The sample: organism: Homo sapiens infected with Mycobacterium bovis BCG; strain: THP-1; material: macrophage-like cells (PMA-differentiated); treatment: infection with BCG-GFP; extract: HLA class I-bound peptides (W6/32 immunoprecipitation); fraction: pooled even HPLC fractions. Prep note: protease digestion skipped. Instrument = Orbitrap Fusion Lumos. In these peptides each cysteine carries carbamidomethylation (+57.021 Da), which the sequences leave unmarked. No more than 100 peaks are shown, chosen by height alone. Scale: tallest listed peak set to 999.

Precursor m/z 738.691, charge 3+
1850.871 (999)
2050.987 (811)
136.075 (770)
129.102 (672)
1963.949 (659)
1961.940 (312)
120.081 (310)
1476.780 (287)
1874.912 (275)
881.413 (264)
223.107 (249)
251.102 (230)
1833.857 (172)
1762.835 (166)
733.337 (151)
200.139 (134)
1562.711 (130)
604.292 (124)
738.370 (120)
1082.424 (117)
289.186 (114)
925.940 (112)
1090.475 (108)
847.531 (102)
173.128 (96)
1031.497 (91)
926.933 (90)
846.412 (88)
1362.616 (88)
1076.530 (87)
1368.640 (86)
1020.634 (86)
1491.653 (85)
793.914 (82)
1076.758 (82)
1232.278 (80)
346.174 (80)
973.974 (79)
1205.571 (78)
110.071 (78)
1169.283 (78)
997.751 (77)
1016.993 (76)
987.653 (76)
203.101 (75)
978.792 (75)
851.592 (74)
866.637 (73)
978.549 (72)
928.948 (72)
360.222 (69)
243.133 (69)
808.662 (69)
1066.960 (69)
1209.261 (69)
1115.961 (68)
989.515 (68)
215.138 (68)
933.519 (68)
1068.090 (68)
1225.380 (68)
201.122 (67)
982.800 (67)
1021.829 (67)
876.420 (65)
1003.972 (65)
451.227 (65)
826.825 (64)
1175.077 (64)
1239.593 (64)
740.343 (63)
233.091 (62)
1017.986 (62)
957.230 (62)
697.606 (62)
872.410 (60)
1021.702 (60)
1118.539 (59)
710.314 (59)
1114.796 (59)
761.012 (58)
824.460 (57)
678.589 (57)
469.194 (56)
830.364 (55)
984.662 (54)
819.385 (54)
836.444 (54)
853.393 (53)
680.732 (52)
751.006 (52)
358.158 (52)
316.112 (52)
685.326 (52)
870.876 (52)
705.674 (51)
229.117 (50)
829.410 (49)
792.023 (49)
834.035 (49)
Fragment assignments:
289.19  y3
360.22  y4
604.29  y6
733.34  y7
846.41  y8
1090.48  y10
1850.87  y16
925.94  y16^2
1963.95  y17
2050.99  y18
251.10  b2
1239.59  b10
1368.64  b11
1833.86  y16-NH3
973.97  y17-NH3^2
1016.99  y18-H2O^2
233.09  b2-H2O
346.17  b3-H2O
223.11  a2
173.13  SI-CO internal
200.14  AK internal
201.12  SI internal
215.14  EL-CO internal
229.12  LD internal
243.13  EL internal
316.11  DEA internal
358.16  LDE internal
120.08  imm(F)
136.08  imm(Y)
Peptide candidates:
1. YSISQERFLDELEDEAKAA, firm
Modified residues: none | Formula: C96H148N24O36 | Calculated monoisotopic mass: 2213.0488 Da | Intensity explained: 48% | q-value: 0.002 | From protein: Cytochrome c oxidase assembly factor 3 homolog, mitochondrial (COA3, Q9Y2R0) | Observed mass: 2213.051 Da | Order taken from the database: S4-L9, D14-E15, K17-A19